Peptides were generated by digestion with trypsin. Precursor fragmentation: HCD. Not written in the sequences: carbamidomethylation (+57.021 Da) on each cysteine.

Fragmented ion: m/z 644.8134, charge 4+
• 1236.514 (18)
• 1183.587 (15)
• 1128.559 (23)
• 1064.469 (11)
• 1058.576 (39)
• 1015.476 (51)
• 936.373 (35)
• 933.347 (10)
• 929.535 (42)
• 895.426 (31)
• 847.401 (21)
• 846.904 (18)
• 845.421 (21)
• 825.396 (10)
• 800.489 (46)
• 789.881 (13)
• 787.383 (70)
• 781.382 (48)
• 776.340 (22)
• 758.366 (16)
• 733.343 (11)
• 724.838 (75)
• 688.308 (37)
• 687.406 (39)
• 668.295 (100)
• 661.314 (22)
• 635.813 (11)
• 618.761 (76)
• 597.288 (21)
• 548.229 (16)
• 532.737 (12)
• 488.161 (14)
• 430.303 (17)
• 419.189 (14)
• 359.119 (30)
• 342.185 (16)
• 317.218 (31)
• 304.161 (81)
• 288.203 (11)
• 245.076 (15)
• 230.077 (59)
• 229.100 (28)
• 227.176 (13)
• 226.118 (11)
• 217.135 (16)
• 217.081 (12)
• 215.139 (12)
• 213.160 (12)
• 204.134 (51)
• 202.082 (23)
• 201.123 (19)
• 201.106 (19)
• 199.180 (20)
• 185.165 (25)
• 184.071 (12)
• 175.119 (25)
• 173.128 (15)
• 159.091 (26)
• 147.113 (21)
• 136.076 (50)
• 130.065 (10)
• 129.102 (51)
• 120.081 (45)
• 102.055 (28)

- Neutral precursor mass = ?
  Result 2575.224 Da; calc: (m/z − 1.00728) × 4.

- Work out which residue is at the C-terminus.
  Arginine, i.e. R.

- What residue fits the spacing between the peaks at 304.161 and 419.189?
  The separation is 115.028, consistent with aspartate (D) at residue mass 115.027.

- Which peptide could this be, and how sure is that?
  VKDTEDVPMILVGN(deam)KCDLEDER (0.99)

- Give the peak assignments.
  imm(E) 102.055, y(1) 175.119, internal LV-CO 185.165, internal IL-CO 199.180, internal PM-CO 201.106, internal LV 213.160, internal DT 217.081, internal IL 227.176, internal PM 229.100, internal ED 245.076, y(2) 304.161, internal PMI 342.185, y(3) 419.189, y(8)^2 532.737, y(4) 548.229, y(15)^3 597.288, y(10)^2 618.761, y(5) 661.314, y(11)^2 668.295, b(6) 688.308, y(12)^2 724.838, b(20)^3 758.366, y(6) 776.340, y(13)^2 781.382, b(7) 787.383, y(14)^2 846.904, y(14)^2 13C 847.401, y(15)^2 895.426, y(7) 936.373, b(9) 1015.476, y(8) 1064.469, b(10) 1128.559, y(10) 1236.514

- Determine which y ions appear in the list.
  y1, y2, y3, y4, y5, y6, y7, y8, y10, y11, y12, y13, y14 and y15.

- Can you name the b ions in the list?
  b6, b7, b9, b10 and b20.